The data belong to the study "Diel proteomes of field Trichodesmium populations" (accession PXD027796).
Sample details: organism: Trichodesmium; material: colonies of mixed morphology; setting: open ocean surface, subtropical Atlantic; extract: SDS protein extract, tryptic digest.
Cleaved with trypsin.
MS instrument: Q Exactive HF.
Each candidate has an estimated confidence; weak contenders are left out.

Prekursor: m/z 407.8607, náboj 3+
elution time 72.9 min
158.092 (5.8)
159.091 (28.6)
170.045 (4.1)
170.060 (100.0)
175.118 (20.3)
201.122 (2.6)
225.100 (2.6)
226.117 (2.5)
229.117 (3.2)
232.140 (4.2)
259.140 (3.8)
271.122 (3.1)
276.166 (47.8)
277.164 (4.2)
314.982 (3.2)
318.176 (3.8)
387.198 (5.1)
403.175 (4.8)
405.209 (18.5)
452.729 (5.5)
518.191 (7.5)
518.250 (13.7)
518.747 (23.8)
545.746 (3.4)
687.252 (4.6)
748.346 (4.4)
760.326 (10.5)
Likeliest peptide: WMRDDLETR
Probability: 99%
Mods: none; Molecular formula: C51H80N16O17S; Theoretical neutral mass: 1220.5608 Da; Error: -0.4 ppm; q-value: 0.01; Observed mass: 1220.560 Da; Order not shown by the fragments: D4-L6
Explained peaks: y1 175.118, y2 276.166, y3 405.209, y6 748.346, y7++ 452.729, y8++ 518.250, y1-NH3 158.092, y2-NH3 259.140, y3-H2O 387.198, b5-NH3 687.252, int DL-CO 201.122, int DL 229.117, int MRD 403.175, W immonium 159.091